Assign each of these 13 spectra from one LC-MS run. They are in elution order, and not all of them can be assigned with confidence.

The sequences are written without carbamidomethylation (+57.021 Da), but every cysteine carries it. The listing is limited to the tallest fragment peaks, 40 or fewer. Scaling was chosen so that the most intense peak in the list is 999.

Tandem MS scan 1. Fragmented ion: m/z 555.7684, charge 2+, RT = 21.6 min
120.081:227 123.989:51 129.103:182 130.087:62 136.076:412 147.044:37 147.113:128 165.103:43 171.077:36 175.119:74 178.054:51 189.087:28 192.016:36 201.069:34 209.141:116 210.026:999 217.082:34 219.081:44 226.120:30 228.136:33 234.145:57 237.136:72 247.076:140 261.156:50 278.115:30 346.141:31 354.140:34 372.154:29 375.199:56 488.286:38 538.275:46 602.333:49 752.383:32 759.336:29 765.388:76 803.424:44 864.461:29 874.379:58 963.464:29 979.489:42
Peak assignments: 147.113 y1, 261.156 y2, 375.199 y3, 488.286 y4, 602.333 y5, 765.388 y6, 864.461 y7, 979.489 y8, 247.076 b2, 346.141 b3, 129.103 y1-18, 130.087 y1-17, 219.081 a2, 136.076 imm. Y
Proposed sequence: MDVYNINNK
Estimated confidence: secure
Molecular formula: C47H75N13O16S
Share of listed intensity explained: 37%
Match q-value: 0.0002
Neutral mass: 1109.522 Da
Stretches of unproven order: none

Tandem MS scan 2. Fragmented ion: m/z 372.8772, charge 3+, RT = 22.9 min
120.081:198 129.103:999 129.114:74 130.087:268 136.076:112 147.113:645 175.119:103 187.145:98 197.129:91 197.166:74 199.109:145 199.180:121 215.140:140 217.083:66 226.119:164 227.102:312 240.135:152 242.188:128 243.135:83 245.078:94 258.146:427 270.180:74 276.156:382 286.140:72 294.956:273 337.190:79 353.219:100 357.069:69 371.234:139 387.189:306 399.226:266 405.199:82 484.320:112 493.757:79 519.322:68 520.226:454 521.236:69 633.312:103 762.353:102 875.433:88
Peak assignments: 147.113 y1, 276.156 y2, 405.199 y3, 520.226 y4, 633.312 y5, 762.353 y6, 875.433 y7, 242.188 b2, 484.320 b4, 129.103 y1-18, 130.087 y1-17, 258.146 y2-18, 387.189 y3-18, 493.757 y8-17^2+, 215.140 internal LE-28, 217.083 internal DE-28, 243.135 internal LE, 245.078 internal DE
Proposed sequence: LKLEIDEEK
Estimated confidence: secure
Molecular formula: C49H85N11O18
Share of listed intensity explained: 62%
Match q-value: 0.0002
Neutral mass: 1115.610 Da
Stretches of unproven order: L1-K2

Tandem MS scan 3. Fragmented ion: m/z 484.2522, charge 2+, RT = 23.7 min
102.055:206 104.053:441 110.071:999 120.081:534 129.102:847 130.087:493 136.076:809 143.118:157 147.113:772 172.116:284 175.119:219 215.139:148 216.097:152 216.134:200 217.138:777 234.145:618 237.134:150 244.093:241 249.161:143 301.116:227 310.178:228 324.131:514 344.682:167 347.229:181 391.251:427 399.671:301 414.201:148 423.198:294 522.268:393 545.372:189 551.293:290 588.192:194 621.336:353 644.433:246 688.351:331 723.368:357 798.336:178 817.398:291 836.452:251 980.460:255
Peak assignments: 147.113 y1, 310.178 y2, 723.368 y6, 836.452 y7, 129.102 y1-18, 130.087 y1-17, 217.138 a2, 301.116 internal NDA, 414.201 internal LNDA, 104.053 imm. M, 136.076 imm. Y
Proposed sequence: MLNDALYK
Estimated confidence: secure
Molecular formula: C43H70N10O13S
Share of listed intensity explained: 38%
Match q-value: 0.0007
Neutral mass: 966.490 Da
Stretches of unproven order: N3-L6
Apparently also in the isolation window: INELYEHFQTR (3+), giving 175.119 y1, 551.293 y4, 688.351 y5, 817.398 y6, 980.460 y7

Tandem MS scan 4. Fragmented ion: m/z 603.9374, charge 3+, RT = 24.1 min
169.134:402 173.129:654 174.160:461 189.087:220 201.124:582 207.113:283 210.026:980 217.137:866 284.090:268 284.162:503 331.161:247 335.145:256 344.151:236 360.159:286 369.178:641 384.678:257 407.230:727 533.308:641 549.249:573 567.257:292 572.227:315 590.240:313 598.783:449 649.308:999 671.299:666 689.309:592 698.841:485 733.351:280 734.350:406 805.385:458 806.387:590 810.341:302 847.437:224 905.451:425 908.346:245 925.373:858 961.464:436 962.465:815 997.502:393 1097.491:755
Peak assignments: 407.230 y3, 567.257 y4, 810.341 y6, 925.373 y7, 590.240 b5, 689.309 b6, 549.249 y4-18, 908.346 y7-17, 572.227 b5-18, 671.299 b6-18, 384.678 b7-18^2+, 207.113 a2, 284.162 internal SVP
Proposed sequence: SFMHSVPVDNECPYK
Estimated confidence: probable
Molecular formula: C79H116N20O25S2
Share of listed intensity explained: 31%
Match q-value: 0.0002
Neutral mass: 1808.790 Da
Stretches of unproven order: S1-S5, P7-V8, N10-E11, P13-K15

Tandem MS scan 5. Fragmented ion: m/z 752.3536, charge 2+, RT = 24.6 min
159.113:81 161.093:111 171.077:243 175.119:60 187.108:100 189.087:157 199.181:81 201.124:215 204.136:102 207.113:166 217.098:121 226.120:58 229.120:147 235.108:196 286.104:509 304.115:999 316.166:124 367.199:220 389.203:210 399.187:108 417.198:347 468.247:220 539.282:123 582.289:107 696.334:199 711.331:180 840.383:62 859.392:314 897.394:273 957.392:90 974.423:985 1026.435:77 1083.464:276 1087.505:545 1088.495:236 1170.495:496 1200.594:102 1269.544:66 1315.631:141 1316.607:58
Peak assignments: 367.199 y3, 468.247 y4, 582.289 y5, 696.334 y6, 859.392 y7, 974.423 y8, 1087.505 y9, 1200.594 y10, 1315.631 y11, 189.087 b2, 304.115 b3, 417.198 b4, 957.392 y8-17, 171.077 b2-18, 286.104 b3-18, 399.187 b4-18, 161.093 a2, 389.203 a4, 201.124 internal DL-28, 229.120 internal DL
Proposed sequence: STDLIDYNNTGYK
Estimated confidence: secure
Molecular formula: C65H98N16O25
Share of listed intensity explained: 67%
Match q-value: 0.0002
Neutral mass: 1502.693 Da
Stretches of unproven order: S1-T2, G11-K13
Apparently also in the isolation window: FSVSGEGEGDATYGK (2+), giving 204.136 y2, 235.108 b2, 539.282 y5, 711.331 y7, 897.394 y9, 1026.435 y10, 1083.464 y11, 1170.495 y12

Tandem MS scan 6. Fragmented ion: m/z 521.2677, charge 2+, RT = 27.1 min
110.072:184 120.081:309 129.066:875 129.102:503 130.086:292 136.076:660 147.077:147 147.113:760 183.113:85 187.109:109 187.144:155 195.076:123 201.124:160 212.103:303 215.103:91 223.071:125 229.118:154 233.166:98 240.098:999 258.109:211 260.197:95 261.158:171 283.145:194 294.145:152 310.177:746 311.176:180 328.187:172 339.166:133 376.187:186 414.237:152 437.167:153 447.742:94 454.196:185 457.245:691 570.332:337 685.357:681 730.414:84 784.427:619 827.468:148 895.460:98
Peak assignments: 147.113 y1, 310.177 y2, 457.245 y3, 570.332 y4, 685.357 y5, 784.427 y6, 258.109 b2, 129.102 y1-18, 130.086 y1-17, 895.460 y7-17, 447.742 y7-18^2+, 240.098 b2-18, 339.166 b3-18, 454.196 b4-18, 187.109 internal VD-28, 201.124 internal DI-28, 215.103 internal VD, 229.118 internal DI, 233.166 internal IF-28, 261.158 internal IF, 328.187 internal VDI, 376.187 internal DIF, 120.081 imm. F, 136.076 imm. Y
Proposed sequence: EQVDIFYK
Estimated confidence: secure
Molecular formula: C49H72N10O15
Share of listed intensity explained: 73%
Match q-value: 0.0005
Neutral mass: 1040.521 Da
Stretches of unproven order: E1-Q2

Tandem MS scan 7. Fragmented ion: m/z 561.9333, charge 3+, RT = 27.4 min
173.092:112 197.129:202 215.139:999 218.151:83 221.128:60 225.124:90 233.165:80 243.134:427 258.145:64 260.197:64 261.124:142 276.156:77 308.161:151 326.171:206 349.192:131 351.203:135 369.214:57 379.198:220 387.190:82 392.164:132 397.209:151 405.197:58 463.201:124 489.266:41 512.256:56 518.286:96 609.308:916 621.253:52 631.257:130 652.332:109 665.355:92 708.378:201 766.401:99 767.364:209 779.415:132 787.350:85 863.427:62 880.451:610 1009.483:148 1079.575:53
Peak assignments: 276.156 y2, 405.197 y3, 518.286 y4, 665.355 y5, 766.401 y6, 631.257 b5, 787.350 b7, 258.145 y2-18, 387.190 y3-18
Proposed sequence: KDEEEVGMTFIEEK
Estimated confidence: probable
Molecular formula: C72H114N16O28S
Share of listed intensity explained: 11%
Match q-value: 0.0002
Neutral mass: 1682.778 Da
Stretches of unproven order: K1-E5, V6-G7, E13-K14
Apparently also in the isolation window: IEIDYNDLK (2+), giving 243.134 b2, 260.197 y2, 489.266 y4, 652.332 y5, 767.364 y6, 880.451 y7, 1009.483 y8

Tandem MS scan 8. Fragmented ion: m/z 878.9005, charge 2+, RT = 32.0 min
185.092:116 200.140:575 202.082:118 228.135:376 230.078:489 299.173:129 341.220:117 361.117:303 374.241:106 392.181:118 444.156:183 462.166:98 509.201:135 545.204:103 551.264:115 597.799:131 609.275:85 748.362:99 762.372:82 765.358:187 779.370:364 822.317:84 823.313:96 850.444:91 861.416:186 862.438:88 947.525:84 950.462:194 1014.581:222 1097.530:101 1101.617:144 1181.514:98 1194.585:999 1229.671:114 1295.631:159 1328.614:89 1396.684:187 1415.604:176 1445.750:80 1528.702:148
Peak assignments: 950.462 y8, 1097.530 y9, 1194.585 y10, 597.799 y10^2+, 1295.631 y11, 1396.684 y12, 230.078 b2, 361.117 b3, 462.166 b4, 444.156 b4-18, 545.204 b5-18, 202.082 a2
Proposed sequence: NDMTTPFSTCNDILK
Estimated confidence: secure
Molecular formula: C73H117N19O27S2
Share of listed intensity explained: 42%
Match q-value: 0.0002
Neutral mass: 1755.786 Da
Stretches of unproven order: N1-D2, S8-K15

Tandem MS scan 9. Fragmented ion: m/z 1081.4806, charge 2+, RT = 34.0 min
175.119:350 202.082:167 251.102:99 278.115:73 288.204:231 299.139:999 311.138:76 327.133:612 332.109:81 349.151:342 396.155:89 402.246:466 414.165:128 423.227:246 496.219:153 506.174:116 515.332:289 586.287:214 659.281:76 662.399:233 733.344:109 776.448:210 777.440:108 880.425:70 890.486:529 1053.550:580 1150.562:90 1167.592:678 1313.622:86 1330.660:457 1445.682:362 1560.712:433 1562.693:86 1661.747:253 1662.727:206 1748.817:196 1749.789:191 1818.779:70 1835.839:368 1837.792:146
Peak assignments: 175.119 y1, 288.204 y2, 402.246 y3, 515.332 y4, 662.399 y5, 776.448 y6, 890.486 y7, 1053.550 y8, 1167.592 y9, 1330.660 y10, 1445.682 y11, 1560.712 y12, 1661.747 y13, 1835.839 y15, 327.133 b2, 414.165 b3, 1150.562 y9-17, 1313.622 y10-17, 1818.779 y15-17, 396.155 b3-18, 299.139 a2, 251.102 internal YS, 278.115 internal YN, 332.109 internal TDD
Proposed sequence: YYSSTDDYNYNNFLNIR
Estimated confidence: secure
Molecular formula: C97H132N24O33
Share of listed intensity explained: 76%
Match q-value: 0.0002
Neutral mass: 2160.947 Da
Stretches of unproven order: none

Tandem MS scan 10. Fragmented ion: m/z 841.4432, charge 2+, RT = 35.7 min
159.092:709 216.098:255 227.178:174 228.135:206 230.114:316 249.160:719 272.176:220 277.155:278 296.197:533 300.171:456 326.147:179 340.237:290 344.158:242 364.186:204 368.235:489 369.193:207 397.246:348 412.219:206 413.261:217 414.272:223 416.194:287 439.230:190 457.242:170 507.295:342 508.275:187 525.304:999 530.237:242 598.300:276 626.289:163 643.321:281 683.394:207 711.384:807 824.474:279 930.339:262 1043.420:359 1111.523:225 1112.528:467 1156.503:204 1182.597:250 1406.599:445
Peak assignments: 1182.597 y10, 369.193 b3-18, 159.092 imm. W
Proposed sequence: LSWLENTNYSLITK
Estimated confidence: uncertain
Neutral mass: 1680.872 Da

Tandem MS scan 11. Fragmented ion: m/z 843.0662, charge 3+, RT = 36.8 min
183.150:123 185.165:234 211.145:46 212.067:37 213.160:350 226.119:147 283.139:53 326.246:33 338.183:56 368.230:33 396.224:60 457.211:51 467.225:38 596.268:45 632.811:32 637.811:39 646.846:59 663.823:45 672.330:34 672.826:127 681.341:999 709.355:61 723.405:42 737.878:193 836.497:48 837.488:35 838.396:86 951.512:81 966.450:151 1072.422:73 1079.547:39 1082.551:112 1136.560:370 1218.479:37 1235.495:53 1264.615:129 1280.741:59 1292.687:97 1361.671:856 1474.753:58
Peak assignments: 723.405 y6, 836.497 y7, 951.512 y8, 1082.551 y9, 1292.687 y11, 646.846 y11^2+, 1072.422 b9, 1235.495 b10, 212.067 b2-17, 1218.479 b10-17
Proposed sequence: NNDENNKNEYPIMDLSNVLYK
Estimated confidence: probable
Molecular formula: C108H167N29O39S
Share of listed intensity explained: 12%
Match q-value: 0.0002
Neutral mass: 2526.177 Da
Stretches of unproven order: N1-E9, P11-I12, S16-K21
Apparently also in the isolation window: VLLPQGIQELEEYR (2+), giving 213.160 b2, 338.183 y2, 467.225 y3, 596.268 y4, 838.396 y6, 966.450 y7, 1136.560 y9, 1264.615 y10, 1361.671 y11, 1474.753 y12

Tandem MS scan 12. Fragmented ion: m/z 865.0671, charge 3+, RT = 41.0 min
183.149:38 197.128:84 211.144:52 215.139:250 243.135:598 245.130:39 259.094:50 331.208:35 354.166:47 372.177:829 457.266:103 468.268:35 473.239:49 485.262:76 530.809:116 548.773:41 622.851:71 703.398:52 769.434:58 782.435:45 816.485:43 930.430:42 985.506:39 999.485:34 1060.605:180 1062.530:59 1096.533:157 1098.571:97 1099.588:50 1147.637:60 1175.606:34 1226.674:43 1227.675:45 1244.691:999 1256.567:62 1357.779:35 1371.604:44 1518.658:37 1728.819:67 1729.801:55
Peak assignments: 331.208 y3, 468.268 y4, 782.435 y7, 999.485 y9, 1096.533 y10, 548.773 y10^2+, 1256.567 y11, 1371.604 y12, 1518.658 y13, 1728.819 y15, 930.430 y16^2+
Proposed sequence: AVDGPFFMPLFDCPGCTNVHGVR
Estimated confidence: probable
Molecular formula: C115H169N31O32S3
Share of listed intensity explained: 12%
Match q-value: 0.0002
Neutral mass: 2592.179 Da
Stretches of unproven order: A1-F7, P9-L10, G15-C16, T17-V19, G21-R23
Apparently also in the isolation window: LEEIPSPFLNISEIK (2+), giving 243.135 b2, 372.177 b3, 485.262 b4, 703.398 y6, 816.485 y7, 1060.605 y9, 1147.637 y10, 1244.691 y11, 1357.779 y12

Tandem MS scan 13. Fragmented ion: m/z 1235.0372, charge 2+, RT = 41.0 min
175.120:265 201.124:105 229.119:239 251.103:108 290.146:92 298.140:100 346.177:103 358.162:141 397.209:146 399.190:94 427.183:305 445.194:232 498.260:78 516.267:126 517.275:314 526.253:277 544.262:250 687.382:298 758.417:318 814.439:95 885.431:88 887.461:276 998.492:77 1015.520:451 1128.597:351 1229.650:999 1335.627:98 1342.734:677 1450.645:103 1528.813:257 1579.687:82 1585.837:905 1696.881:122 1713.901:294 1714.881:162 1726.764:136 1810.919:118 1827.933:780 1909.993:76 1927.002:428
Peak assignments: 814.439 y6, 1335.627 y11, 1450.645 y12, 1579.687 y13, 1726.764 y14, 251.103 b2, 346.177 b3-18
Proposed sequence: YSIESYFEDGDSFDYYEVLK
Estimated confidence: probable
Molecular formula: C115H153N21O40
Share of listed intensity explained: 7%
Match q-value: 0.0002
Neutral mass: 2468.060 Da
Stretches of unproven order: Y1-S2, I3-Y6, G10-D14, Y15-K20
Apparently also in the isolation window: VEESVVNQGWITLQEAGINLDR (2+), giving 175.120 y1, 229.119 b2, 290.146 y2, 358.162 b3, 445.194 b4, 517.275 y4, 544.262 b5, 687.382 y6, 758.417 y7, 885.431 b8, 887.461 y8, 1015.520 y9, 1229.650 y11, 1342.734 y12, 1528.813 y13, 1585.837 y14, 1713.901 y15, 1927.002 y17

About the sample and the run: Conditions of this sample: organism: Plasmodium falciparum; strain: NF54; extract: streptavidin pull-down of biotinylated proteins; method: nanoLC-MS/MS Orbitrap Exploris 480 DDA positive mode. enzyme=trypsin. Fragmentation = HCD.